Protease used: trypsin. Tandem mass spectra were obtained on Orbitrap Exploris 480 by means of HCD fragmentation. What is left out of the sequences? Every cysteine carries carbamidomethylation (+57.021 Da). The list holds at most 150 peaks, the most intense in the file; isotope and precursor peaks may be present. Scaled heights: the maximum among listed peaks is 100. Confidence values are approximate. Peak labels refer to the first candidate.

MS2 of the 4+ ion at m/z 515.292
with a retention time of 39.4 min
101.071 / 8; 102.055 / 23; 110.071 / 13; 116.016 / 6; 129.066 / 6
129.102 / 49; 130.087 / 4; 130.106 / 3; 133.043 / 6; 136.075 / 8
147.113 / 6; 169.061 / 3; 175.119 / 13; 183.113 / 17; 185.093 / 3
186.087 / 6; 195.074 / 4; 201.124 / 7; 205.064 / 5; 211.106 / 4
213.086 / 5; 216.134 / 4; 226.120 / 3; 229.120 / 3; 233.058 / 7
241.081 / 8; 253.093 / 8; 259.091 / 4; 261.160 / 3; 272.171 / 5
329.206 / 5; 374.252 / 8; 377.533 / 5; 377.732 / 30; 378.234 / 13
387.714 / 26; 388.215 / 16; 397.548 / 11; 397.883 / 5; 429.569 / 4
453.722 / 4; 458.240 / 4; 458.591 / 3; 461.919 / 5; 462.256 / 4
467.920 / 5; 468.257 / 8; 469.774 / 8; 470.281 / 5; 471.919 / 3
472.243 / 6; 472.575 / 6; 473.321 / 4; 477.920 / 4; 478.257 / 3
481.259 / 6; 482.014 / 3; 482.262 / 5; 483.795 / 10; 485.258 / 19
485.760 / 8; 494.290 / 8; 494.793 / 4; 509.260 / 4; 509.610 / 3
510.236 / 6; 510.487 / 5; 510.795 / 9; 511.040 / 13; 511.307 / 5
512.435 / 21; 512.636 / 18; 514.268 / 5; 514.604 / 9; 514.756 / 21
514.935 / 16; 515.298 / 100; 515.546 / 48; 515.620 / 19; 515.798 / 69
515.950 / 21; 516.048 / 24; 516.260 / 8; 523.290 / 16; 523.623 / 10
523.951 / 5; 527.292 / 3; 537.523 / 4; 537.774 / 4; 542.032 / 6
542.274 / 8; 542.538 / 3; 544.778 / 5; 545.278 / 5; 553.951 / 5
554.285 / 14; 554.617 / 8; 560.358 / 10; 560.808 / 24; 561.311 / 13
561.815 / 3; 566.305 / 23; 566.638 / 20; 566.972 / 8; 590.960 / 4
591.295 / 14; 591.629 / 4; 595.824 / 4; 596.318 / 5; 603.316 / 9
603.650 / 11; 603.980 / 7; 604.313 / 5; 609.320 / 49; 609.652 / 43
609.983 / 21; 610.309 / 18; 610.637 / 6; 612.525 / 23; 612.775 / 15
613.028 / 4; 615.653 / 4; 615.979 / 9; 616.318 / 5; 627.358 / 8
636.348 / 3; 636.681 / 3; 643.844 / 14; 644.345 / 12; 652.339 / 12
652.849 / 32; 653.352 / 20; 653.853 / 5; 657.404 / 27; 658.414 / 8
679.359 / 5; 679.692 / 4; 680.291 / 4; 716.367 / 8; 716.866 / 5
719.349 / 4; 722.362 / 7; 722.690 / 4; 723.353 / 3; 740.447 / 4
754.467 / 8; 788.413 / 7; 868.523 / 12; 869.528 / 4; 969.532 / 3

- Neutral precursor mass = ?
  Take the m/z, subtract 1.00728, multiply what remains by 4, and you get 2057.139 Da.

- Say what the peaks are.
  175.119  y1
374.252  y3
473.321  y4
560.358  y5
657.404  y6
329.206  y6(2+)
754.467  y7
377.732  y7(2+)
469.774  y9(2+)
527.292  y10(2+)
595.824  y11(2+)
397.548  y11(3+)
868.523  b7
560.808  b9(2+)
652.849  b11(2+)
467.920  b12(3+)
272.171  y5-17(2+)
610.309  b5-17
494.290  b8-18(2+)
643.844  b11-18(2+)
510.795  p-18(4+)
511.040  p-17(4+)
102.055  immonium E
110.071  immonium H
378.234  y7(2+) M+1
397.883  y11(3+) M+1
468.257  b12(3+) M+1
494.793  b8-18(2+) M+1
561.311  b9(2+) M+1
561.815  b9(2+) M+2
644.345  b11-18(2+) M+1
653.352  b11(2+) M+1
653.853  b11(2+) M+2
869.528  b7 M+1

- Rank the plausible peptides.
  LREVELKHDPSPPSVKAR
Probability: 0.99